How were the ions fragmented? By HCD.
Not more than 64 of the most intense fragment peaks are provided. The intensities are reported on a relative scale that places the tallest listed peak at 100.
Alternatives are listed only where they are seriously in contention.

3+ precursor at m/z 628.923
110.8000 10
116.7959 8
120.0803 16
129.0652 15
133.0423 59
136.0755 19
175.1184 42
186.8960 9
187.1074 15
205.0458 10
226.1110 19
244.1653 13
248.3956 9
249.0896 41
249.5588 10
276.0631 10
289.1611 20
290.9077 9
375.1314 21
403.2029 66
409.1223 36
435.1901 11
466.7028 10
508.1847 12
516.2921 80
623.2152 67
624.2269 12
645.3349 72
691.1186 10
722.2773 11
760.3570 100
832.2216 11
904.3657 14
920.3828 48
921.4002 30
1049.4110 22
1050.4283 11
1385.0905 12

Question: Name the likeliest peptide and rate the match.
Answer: M[Oxidation]TC[Carbamidomethyl]VDVNEC[Carbamidomethyl]DELNNR
Est. probability: 0.99
Close rivals: n/a

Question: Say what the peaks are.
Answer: 760.3570 is y(6), 516.2921 is y(4), 645.3349 is y(5), 623.2152 is b(5), 403.2029 is y(3), 133.0423 is imm(C(cam)), 920.3828 is y(7), 175.1184 is y(1), 249.0896 is b(2), 409.1223 is b(3), 1049.4110 is y(8), 375.1314 is internal C[Carbamidomethyl]VD, 289.1611 is y(2), 508.1847 is b(4), 722.2773 is b(6), 276.0631 is internal C[Carbamidomethyl]D

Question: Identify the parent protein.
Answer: Latent-transforming growth factor beta-binding protein 1 (LTBP1, Q14766), residues 1658 to 1672.

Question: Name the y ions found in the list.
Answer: y1, y2, y3, y4, y5, y6, y7 and y8.

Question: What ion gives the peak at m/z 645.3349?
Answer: At m/z 645.3349 the ion is y(5), which denotes the last 5 residues (ELNNR), charge 1+.